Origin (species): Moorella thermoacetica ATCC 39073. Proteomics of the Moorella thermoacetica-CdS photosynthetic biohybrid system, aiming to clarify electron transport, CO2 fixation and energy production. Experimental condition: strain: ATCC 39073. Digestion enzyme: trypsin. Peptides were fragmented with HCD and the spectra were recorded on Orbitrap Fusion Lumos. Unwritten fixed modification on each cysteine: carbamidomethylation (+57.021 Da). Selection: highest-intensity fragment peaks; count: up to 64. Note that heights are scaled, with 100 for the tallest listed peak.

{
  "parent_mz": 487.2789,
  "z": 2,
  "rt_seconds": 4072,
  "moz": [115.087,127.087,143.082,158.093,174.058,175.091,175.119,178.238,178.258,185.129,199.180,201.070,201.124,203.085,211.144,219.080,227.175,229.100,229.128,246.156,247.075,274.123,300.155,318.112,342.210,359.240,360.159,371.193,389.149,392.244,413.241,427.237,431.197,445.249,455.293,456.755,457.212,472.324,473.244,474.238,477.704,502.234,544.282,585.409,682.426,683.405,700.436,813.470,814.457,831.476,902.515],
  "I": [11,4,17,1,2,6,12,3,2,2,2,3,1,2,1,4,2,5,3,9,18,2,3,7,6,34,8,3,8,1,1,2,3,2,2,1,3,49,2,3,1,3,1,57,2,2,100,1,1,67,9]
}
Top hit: AAMDLILAR (99%)
Modified residues: none | Calculated mass: 972.5426 Da | Share of listed intensity explained: 92% | Cleavages seen: 8 of 8 | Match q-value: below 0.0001 | Precursor neutral mass: 972.543 Da
Annotation:
y1	175.119
y2	246.156
y3	359.240
y4	472.324
y5	585.409
y6	700.436
y7	831.476
y8	902.515
b2	143.082
b3	274.123
b4	389.149
b5	502.234
y1-NH3	158.093
y2-NH3	229.128
y3-NH3	342.210
y4-NH3	455.293
y6-H2O	682.426
y6-NH3	683.405
y7-H2O	813.470
y7-NH3	814.457
a2	115.087
a5	474.238
internal-AM-CO	175.091
internal-LA	185.129
internal-LI-CO	199.180
internal-AM	203.085
internal-MD-CO	219.080
internal-LI	227.175
internal-MD	247.075
internal-AMD	318.112
internal-MDL	360.159
internal-AMDL	431.197
internal-MDLI	473.244